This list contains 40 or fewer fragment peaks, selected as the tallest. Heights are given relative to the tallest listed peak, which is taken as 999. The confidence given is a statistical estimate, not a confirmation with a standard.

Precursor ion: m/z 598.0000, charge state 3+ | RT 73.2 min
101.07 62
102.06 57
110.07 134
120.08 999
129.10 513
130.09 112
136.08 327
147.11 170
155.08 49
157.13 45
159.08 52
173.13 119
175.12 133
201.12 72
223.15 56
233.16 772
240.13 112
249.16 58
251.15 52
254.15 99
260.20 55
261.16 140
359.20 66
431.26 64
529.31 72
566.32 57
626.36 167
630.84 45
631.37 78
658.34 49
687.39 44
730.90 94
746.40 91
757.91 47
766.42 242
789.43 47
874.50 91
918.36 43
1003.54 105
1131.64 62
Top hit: FIASIEKEKDSLGNLK - almost certain, 99%
Formula: C80H134N20O26; Calculated monoisotopic mass: 1790.9778 Da; Mass error: +0.2 ppm; Explained intensity: 71%; Bond coverage: 12 of 15; Residues the ladder does not order: F1-I2, S11-L12, G13-N14
Peak assignments:
101.07 62 ?
102.06 57 imm(E)
110.07 134 ?
120.08 999 imm(F)
129.10 513 y1-H2O
130.09 112 y1-NH3
136.08 327 ?
147.11 170 y1
155.08 49 ?
157.13 45 ?
159.08 52 int(AS)
173.13 119 int(SI-CO)
175.12 133 ?
201.12 72 int(SI)
223.15 56 ?
233.16 772 a2
240.13 112 ?
249.16 58 ?
251.15 52 ?
254.15 99 ?
260.20 55 y2
261.16 140 b2
359.20 66 ?
431.26 64 y4
529.31 72 ?
566.32 57 y10^2+
626.36 167 ?
630.84 45 y11^2+
631.37 78 y6
658.34 49 ?
687.39 44 y12^2+
730.90 94 y13^2+
746.40 91 y7
757.91 47 ?
766.42 242 y14^2+
789.43 47 ?
874.50 91 y8
918.36 43 ?
1003.54 105 y9
1131.64 62 y10

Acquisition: Sample species: Homo sapiens. Recorded for this sample: material: peripheral blood mononuclear cells; treatment: untreated control; extract: nuclear proteins; method: Q Exactive LC-MS/MS. Enzyme used for proteolysis: trypsin. The experiment used HCD for fragmentation.